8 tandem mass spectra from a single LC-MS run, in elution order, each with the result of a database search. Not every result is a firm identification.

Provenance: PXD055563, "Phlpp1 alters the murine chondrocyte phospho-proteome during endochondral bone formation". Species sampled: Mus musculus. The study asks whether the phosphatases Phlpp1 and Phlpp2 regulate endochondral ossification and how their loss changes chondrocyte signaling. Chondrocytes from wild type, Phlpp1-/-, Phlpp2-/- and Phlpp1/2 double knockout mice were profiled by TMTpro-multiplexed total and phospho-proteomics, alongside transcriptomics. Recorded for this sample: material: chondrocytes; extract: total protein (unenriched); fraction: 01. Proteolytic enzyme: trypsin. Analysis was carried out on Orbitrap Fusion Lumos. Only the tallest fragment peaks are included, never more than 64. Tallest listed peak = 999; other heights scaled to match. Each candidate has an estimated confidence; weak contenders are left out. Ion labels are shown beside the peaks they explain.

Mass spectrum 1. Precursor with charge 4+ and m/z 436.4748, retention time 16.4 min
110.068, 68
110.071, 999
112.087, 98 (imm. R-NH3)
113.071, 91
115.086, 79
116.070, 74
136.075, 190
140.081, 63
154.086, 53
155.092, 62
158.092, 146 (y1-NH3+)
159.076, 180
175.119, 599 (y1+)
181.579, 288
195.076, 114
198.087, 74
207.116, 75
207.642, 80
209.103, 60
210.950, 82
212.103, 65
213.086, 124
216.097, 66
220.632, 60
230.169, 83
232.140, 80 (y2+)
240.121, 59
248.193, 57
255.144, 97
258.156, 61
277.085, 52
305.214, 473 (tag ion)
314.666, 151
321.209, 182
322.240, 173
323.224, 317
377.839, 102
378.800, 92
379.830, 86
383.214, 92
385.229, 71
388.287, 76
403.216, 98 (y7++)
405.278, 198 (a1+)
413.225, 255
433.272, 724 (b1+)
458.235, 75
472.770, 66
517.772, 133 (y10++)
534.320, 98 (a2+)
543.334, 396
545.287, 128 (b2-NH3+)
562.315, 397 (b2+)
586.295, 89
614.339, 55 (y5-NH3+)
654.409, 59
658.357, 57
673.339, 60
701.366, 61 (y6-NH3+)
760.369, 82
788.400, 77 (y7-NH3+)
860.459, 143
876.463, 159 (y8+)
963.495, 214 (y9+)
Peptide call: (tmtpro)-QEM(ox)ASASSSQR(me2)GR
Confidence in the match: 85%
Calculated monoisotopic mass: 1741.8702 Da; Source protein: Heterogeneous nuclear ribonucleoprotein A1 (Hnrnpa1, P49312)

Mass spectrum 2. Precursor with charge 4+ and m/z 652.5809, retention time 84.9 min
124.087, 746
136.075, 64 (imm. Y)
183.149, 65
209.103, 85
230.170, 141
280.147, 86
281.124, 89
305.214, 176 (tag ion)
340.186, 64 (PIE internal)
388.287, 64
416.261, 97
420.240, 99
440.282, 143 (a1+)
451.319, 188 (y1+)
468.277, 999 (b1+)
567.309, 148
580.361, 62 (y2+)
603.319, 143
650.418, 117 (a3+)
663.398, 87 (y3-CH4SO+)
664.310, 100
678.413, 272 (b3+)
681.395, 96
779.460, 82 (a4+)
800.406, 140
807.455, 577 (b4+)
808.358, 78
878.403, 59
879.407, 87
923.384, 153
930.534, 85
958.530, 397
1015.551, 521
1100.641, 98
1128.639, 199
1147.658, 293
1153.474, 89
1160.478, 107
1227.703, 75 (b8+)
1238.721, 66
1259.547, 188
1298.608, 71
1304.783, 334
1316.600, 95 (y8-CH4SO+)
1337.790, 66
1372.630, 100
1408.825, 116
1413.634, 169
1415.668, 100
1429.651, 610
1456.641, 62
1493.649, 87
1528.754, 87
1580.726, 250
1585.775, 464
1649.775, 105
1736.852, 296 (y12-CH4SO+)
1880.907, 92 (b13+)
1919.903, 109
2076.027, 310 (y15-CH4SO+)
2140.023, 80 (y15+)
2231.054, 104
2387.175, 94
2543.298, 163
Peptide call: (tmtpro)-YPIEHGIITNWDDM(ox)EK(tmtpro) and a sodium ion in place of a proton (+21.982 Da), position not fixed by the fragments
Confidence in the match: 35%

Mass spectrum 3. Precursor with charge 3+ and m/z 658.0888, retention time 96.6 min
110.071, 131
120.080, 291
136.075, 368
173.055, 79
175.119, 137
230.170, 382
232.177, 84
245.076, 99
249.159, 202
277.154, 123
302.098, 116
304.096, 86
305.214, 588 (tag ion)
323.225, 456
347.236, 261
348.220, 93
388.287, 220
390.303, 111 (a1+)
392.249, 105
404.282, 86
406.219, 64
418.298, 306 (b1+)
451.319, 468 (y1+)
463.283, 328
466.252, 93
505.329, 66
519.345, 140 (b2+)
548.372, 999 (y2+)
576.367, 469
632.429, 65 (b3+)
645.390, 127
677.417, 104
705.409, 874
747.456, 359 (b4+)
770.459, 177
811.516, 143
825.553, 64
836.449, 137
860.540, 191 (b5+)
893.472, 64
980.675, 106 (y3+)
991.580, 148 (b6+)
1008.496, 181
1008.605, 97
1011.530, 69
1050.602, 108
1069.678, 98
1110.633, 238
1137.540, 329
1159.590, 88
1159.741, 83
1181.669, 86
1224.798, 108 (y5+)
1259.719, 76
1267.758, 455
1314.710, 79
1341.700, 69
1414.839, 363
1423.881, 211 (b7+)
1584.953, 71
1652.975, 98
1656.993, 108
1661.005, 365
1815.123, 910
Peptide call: (tmtpro)-LTLDLMK(tmtpro)PK(tmtpro) with an M+1 precursor
Confidence in the match: 99%
Calculated monoisotopic mass: 1970.2420 Da; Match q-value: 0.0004; Source protein: Ankyrin repeat domain-containing protein 13A (Ankrd13a, Q80UP5)

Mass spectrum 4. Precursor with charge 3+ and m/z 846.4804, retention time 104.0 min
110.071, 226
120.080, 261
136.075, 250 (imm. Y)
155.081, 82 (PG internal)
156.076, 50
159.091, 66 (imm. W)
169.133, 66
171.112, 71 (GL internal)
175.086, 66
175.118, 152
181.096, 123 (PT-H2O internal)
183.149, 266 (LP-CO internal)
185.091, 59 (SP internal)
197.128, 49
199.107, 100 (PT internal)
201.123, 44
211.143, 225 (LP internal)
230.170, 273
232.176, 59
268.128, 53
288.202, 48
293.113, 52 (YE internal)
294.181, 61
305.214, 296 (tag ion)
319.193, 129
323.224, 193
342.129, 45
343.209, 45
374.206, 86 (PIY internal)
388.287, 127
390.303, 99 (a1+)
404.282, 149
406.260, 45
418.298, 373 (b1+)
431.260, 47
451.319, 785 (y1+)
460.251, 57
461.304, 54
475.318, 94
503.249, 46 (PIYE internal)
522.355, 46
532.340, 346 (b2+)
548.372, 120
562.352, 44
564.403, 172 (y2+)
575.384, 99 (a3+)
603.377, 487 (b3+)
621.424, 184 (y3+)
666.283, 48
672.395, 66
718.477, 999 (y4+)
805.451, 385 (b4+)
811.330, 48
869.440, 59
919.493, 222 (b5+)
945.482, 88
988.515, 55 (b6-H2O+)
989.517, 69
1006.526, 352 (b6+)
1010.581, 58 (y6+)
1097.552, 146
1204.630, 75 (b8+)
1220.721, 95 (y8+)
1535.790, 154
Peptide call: (tmtpro)-INAW(ox)NSPTLPIYEPGLK(tmtpro)
Confidence in the match: 90%
Calculated monoisotopic mass: 2536.4187 Da; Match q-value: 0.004; Source protein: UDP-glucose 6-dehydrogenase (Ugdh, O70475)

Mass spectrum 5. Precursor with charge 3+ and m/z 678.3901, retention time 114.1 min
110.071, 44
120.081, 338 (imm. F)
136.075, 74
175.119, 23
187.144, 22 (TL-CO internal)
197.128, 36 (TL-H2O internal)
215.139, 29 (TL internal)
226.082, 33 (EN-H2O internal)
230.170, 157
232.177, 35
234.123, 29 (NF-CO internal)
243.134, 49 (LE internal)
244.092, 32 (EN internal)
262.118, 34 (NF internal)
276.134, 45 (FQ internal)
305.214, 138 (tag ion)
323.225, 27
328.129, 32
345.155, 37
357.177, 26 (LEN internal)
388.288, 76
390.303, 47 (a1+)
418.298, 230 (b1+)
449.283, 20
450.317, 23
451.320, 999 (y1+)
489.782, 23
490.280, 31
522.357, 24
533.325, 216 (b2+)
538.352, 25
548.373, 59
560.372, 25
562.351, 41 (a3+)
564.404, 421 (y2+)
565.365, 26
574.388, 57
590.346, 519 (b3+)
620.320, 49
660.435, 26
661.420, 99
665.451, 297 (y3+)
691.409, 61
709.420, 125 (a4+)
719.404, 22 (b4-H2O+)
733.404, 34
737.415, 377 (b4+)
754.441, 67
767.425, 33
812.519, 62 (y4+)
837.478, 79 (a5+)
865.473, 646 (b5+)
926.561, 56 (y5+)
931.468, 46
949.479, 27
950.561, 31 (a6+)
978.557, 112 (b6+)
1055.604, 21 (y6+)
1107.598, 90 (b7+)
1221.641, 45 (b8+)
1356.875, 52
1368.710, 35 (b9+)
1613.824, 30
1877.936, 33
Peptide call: (tmtpro)-LN(deam)GFQLENFTLK(tmtpro)
Confidence in the match: 99%
Calculated monoisotopic mass: 2032.1490 Da; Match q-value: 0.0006; Source protein: Insulin-like growth factor 2 mRNA-binding protein 3 (Igf2bp3, Q9CPN8)

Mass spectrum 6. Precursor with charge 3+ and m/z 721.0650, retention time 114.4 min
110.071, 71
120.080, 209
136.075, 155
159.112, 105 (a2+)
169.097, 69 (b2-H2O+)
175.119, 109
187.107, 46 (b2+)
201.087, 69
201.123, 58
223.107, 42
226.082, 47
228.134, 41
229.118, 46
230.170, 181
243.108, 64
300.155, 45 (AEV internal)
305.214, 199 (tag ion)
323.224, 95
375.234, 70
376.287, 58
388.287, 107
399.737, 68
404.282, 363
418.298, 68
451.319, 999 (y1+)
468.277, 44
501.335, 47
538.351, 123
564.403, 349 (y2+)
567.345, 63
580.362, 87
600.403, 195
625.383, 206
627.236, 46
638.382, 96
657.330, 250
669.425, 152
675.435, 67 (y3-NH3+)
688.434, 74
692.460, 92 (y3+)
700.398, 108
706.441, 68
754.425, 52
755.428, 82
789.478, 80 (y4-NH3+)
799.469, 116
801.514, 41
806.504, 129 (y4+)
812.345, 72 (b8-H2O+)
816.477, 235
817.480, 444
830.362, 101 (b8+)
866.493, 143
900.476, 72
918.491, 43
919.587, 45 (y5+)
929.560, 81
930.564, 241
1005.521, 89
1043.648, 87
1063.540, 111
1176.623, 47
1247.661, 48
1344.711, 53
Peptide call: SVQNDSQALAEVLNQLK(tmtpro)
Confidence in the match: 90%
Calculated monoisotopic mass: 2160.1711 Da; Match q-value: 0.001; Source protein: Desmoplakin (Dsp, E9Q557)

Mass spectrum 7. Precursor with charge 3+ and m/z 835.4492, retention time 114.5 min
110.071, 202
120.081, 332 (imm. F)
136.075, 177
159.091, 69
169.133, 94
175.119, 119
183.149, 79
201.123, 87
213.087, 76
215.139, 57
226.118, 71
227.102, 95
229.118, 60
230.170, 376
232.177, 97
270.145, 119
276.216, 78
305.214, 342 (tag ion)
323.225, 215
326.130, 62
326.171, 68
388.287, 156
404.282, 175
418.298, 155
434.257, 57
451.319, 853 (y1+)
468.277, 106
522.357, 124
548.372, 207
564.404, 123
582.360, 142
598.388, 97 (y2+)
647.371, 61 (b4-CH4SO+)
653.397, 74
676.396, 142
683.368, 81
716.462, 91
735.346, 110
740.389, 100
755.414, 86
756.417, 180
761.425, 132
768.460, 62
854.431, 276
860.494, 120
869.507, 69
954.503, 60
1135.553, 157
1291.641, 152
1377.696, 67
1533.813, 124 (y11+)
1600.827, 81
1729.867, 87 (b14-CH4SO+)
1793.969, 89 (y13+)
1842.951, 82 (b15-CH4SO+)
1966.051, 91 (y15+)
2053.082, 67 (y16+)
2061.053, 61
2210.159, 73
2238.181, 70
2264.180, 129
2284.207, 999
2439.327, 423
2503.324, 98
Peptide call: (tmtpro)-M(ox)SATFIGNSTAIQELFK(tmtpro) with a sodium ion in place of a proton (+21.982 Da) (unlocalised)
Confidence in the match: 40%

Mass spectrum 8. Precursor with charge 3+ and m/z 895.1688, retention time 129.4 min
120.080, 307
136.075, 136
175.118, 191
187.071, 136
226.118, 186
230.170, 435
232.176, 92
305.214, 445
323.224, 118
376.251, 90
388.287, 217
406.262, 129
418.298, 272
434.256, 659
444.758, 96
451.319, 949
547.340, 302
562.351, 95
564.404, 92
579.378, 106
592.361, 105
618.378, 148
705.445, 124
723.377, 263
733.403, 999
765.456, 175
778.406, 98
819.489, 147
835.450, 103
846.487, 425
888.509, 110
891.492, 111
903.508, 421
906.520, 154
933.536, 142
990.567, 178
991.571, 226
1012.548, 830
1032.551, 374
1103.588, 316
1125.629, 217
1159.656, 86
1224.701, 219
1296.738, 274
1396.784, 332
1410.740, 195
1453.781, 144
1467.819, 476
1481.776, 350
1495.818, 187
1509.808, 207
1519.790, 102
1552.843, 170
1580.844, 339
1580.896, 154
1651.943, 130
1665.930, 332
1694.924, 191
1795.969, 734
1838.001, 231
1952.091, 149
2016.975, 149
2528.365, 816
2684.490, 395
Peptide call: no peptide assigned